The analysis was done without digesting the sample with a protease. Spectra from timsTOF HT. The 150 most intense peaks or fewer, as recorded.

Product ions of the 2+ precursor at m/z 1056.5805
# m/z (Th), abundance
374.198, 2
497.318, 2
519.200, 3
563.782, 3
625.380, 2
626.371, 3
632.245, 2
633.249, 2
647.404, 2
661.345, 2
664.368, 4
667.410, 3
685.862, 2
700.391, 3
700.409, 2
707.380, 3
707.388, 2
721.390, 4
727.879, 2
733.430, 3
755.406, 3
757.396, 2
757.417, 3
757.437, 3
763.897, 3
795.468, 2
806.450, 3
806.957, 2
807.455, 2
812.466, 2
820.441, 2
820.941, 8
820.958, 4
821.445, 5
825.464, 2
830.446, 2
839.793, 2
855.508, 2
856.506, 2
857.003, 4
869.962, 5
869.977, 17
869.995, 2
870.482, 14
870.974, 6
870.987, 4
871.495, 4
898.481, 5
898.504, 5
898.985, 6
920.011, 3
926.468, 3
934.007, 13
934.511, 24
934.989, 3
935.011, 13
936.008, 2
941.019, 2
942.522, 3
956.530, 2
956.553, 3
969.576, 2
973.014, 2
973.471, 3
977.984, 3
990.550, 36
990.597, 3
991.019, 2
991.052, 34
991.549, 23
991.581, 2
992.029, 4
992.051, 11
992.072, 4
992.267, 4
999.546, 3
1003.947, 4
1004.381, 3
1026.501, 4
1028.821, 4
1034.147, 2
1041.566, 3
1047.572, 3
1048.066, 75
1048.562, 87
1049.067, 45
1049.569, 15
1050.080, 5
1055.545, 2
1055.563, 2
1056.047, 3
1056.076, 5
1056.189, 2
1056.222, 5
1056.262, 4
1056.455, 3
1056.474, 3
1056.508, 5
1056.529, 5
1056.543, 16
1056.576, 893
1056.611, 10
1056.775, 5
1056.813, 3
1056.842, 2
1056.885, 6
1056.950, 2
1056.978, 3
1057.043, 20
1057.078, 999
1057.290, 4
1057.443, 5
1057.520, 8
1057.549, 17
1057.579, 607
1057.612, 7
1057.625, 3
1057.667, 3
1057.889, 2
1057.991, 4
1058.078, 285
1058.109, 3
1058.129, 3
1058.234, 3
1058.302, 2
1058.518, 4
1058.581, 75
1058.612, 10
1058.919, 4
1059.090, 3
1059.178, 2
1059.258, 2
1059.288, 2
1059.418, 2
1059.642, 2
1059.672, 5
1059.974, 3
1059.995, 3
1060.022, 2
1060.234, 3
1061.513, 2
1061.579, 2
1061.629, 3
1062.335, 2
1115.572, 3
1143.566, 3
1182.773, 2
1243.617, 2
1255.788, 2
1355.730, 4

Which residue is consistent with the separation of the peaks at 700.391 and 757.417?
They sit 57.026 apart, and that matches glycine (G) (residue mass 57.021).

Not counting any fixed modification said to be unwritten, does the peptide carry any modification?
Yes, the peptide carries acetylation on the N-terminus.

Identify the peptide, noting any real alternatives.
[Acetyl]-ASSDTQGKRVAVIGGGLVGALN
Confidence: almost certain
Not ruled out: none

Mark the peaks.
374.198 y4
563.782 b11-NH3^2
632.245 b6
700.391 y8
757.417 y9
763.897 b16^2
820.441 b17^2
855.508 y18^2
869.977 b18^2
870.482 b18^2 M+1
870.987 b18^2 M+2
871.495 b18^2 M+3
898.481 b19^2
898.985 b19^2 M+1
934.007 b20^2
934.511 b20^2 M+1
935.011 b20^2 M+2
956.530 y20^2
969.576 y11
973.471 b9
990.550 b21^2
991.052 b21^2 M+1
991.549 b21^2 M+2
992.051 b21^2 M+3
1047.572 precursor-H2O^2
1048.066 precursor-NH3^2
1048.562 precursor-NH3^2 M+1
1049.067 precursor-NH3^2 M+2
1049.569 precursor-NH3^2 M+3
1056.576 precursor^2
1115.572 a11
1143.566 b11
1355.730 b13

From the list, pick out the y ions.
y4, y8, y9, y11, y18 and y20.

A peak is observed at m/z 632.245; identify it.
m/z 632.245 is b6: the first 6 residues (ASSDTQ), charge 1+.